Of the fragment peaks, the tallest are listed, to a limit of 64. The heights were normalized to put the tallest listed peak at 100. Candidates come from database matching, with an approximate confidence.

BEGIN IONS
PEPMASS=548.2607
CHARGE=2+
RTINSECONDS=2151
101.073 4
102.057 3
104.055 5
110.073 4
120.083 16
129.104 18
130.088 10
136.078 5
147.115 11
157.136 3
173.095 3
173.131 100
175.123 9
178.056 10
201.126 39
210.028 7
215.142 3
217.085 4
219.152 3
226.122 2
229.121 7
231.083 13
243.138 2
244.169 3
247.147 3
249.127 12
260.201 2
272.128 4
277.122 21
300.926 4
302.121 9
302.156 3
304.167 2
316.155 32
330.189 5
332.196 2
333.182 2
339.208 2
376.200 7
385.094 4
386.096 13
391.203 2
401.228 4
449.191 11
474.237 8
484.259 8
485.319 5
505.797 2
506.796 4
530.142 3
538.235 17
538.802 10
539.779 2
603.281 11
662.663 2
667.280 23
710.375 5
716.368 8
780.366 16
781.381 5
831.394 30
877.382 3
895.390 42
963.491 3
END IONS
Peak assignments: y1 +R = 175.12, y2 +E = 304.17, y4 +SM(ox) = 538.24, y5 +E = 667.28, y6 +L = 780.37, y7 +D = 895.39, b2 +SL = 201.13, b3 +D = 316.16, y4-64 = 474.24, y5-64 = 603.28, y6-64 = 716.37, y7-64 = 831.39, y7-18 = 877.38, a2 = 173.13, LE-28 internal = 215.14, ES internal = 217.09, LD internal = 229.12, LE internal = 243.14, immonium E = 102.06, immonium M = 104.06
Call: SLDLESM(ox)ER
Certainty: very strong, 99%
Modified residues: oxidation on M7 | Molecular formula: C43H74N12O19S | Theoretical neutral mass: 1094.4914 Da | Mass error: +14.1 ppm | Explained intensity: 57% | Source protein: Peptide chain release factor 2 (prfB, A0AAW9K2R8) | Position in protein: 23-31 | Observed mass: 1094.507 Da | Residues the ladder does not order: S1-L2, S6-M7

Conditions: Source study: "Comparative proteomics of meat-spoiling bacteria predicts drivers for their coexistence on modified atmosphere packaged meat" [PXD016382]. Sample conditions: material: bacterial cells; medium: meat simulation medium; time: exponential growth phase. Digested with trypsin. Peptides were fragmented with HCD and the spectra were recorded on Q Exactive HF-X.